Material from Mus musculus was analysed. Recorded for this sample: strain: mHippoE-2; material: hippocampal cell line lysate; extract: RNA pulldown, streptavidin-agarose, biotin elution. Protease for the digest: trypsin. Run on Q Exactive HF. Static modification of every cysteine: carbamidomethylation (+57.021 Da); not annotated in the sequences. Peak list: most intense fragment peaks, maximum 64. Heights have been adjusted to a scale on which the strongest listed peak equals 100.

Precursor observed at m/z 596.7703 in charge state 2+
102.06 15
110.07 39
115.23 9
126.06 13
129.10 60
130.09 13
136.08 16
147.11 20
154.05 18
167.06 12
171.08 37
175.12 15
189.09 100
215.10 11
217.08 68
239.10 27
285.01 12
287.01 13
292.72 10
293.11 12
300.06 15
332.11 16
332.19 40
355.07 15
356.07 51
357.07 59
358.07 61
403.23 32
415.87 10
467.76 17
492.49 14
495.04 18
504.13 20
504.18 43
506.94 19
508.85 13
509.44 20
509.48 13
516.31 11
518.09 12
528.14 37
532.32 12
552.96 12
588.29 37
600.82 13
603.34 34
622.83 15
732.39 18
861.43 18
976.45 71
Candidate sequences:
1. SEDEESLAGQK, very strong, 99%
Mods: none
Formula: C47H77N13O23
Intensity explained: 40%
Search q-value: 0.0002
Species: Mus musculus
Observed mass: 1191.526 Da
Order not shown by the fragments: S1-E2, G9-Q10
What each peak is: 102.06 is imm(E), 129.10 is y1-H2O+, 130.09 is y1-NH3+, 147.11 is y1+, 189.09 is a2+, 217.08 is b2+, 332.11 is b3+, 332.19 is y3+, 403.23 is y4+, 516.31 is y5+, 603.34 is y6+, 732.39 is y7+, 861.43 is y8+, 976.45 is y9+